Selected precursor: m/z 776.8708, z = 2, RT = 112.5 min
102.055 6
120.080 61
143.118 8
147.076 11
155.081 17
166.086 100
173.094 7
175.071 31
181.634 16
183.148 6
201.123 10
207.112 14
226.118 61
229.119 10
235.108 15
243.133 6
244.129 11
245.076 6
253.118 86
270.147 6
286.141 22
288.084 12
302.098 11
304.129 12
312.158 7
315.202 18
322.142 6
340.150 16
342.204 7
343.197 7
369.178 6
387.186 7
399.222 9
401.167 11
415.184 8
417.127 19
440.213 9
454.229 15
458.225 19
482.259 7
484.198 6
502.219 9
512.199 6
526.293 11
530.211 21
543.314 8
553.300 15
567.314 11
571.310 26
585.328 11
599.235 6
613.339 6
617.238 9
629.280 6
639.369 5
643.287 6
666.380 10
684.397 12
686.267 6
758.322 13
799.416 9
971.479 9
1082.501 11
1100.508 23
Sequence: ATAVDLLDGDELSSF
How sure: very high, 99%
Formula: C67H105N15O27; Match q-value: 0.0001; Neutral mass: 1551.727 Da; Order not shown by the fragments: A1-T2, G9-D10
What each peak is: 166.086 -> y1+, 253.118 -> y2+, 120.080 -> immonium F, 226.118 -> b3-H2O+, 175.071 -> SS internal, 571.310 -> b6+, 1100.508 -> b11+, 286.141 -> AVD internal, 417.127 -> DGDE internal, 458.225 -> b5+, 315.202 -> a4+, 155.081 -> b2-H2O+, 340.150 -> y3+, 553.300 -> b6-H2O+, 235.108 -> y2-H2O+, 684.397 -> b7+, 288.084 -> DGD internal, 401.167 -> LDGD internal, 244.129 -> b3+, 1082.501 -> b11-H2O+, 302.098 -> GDE internal, 147.076 -> SS-CO internal, 229.119 -> DL internal, 201.123 -> LS internal, 666.380 -> b7-H2O+, 971.479 -> b10+, 799.416 -> b8+, 440.213 -> b5-H2O+, 399.222 -> AVDL internal, 415.184 -> GDEL internal, 543.314 -> a6+, 173.094 -> b2+, 343.197 -> b4+, 387.186 -> TAVD internal, 342.204 -> DLL internal, 243.133 -> EL internal, 245.076 -> DE internal, 102.055 -> immonium E, 322.142 -> y3-H2O+

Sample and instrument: Taxonomy: Arabidopsis thaliana. Sample details: genotype: DCS1 overexpression (YFP tag); treatment: immunoprecipitation bait DCS1 (YFP tag). Digestion was done with trypsin. Tandem mass spectra were obtained on Orbitrap Fusion by means of HCD fragmentation.